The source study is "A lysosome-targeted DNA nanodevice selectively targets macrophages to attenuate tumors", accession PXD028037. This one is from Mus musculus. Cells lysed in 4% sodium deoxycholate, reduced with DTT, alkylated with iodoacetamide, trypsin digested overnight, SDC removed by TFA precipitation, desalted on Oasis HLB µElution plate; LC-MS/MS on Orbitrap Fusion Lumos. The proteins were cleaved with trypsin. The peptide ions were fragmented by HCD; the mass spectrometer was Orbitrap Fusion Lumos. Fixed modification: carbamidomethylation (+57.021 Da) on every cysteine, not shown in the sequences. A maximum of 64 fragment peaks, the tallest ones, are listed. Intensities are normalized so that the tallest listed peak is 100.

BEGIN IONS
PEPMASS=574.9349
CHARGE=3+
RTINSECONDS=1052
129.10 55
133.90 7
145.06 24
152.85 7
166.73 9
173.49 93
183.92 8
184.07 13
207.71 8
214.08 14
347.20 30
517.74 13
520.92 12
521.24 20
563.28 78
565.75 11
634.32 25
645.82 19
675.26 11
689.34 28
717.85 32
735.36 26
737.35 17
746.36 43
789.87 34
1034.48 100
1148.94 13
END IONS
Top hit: GSSGGSGAKPSDTASEATR
Reliability: 99%
PTMs: none
Elemental formula: C66H111N23O31
Backbone bonds with an ion: 10 of 18
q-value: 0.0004
Protein match: Eukaryotic translation initiation factor 4 gamma 1 (Eif4g1, Q6NZJ6)
Location: 1100-1118
Protein's organism: Mus musculus
Precursor neutral mass: 1721.783 Da
Order not fixed by the main ion series: G1-S2, G7-K9, P10-D12, S15-E16, A17-R19
Fragment ions:
1034.48 → y10
563.28 → y5
746.36 → y16²⁺
789.87 → y17²⁺
717.85 → y15²⁺
347.20 → y3
689.34 → y14²⁺
735.36 → y7
634.32 → y6
145.06 → b2
645.82 → y13²⁺
737.35 → y16-H2O²⁺
214.08 → b3-H2O
517.74 → y10²⁺